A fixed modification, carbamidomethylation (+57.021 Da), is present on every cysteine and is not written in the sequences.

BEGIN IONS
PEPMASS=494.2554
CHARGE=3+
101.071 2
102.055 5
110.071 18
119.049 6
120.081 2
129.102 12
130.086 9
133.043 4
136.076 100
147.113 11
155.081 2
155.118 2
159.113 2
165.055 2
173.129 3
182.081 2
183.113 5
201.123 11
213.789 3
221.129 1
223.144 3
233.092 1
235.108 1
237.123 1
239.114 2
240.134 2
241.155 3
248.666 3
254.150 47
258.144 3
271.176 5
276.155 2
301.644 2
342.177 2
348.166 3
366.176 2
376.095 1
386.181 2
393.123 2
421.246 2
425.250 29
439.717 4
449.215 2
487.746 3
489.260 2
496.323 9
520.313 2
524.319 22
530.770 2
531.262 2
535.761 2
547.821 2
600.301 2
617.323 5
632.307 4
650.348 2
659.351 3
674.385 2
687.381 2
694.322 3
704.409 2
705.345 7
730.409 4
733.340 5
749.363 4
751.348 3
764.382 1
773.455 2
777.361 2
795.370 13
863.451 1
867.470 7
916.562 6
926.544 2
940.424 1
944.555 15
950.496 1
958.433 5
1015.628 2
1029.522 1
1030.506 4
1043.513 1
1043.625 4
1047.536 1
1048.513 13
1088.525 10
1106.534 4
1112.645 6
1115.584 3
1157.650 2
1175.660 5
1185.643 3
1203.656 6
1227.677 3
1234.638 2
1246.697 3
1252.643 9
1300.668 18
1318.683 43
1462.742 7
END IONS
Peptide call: EVHTFHLQNVEK, high, 99%
Chemical formula: C66H101N19O20
Theoretical neutral mass: 1479.7470 Da
Error: -1.8 ppm
Matched intensity: 23%
Bond coverage: 9 of 11
Observed mass: 1479.744 Da
Order not shown by the fragments: E1-V2, T4-F5
Peak labels: immonium Q (101.071), a(1) (102.055), immonium H (110.071), immonium F (120.081), y(1)-H2O (129.102), y(1)-NH3 (130.086), y(1) (147.113), a(2) (201.123), y(2)-H2O (258.144), y(2) (276.155), internal QNV (342.177), b(3)-H2O (348.166), b(3) (366.176), internal HTF (386.181), b(4)-H2O (449.215), b(8)-H2O++ (487.746), y(4) (489.260), y(5)-NH3 (600.301), y(5) (617.323), y(6) (730.409), b(6)-H2O (733.340), b(6) (751.348), y(7) (867.470), b(9)-H2O (1088.525), b(9) (1106.534), y(9) (1115.584), y(10)-H2O (1234.638), y(10) (1252.643)

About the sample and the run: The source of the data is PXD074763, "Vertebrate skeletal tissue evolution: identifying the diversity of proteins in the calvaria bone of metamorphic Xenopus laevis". Species sampled: Xenopus laevis. Conditions of this sample: material: calvaria bone (frontoparietal); time: stage NF60 (metamorphic tadpole). Cleaved with trypsin. The mass spectrometer was Q Exactive HF-X. Fragment peaks have been charge-reduced to 1+ wherever their charge could be determined.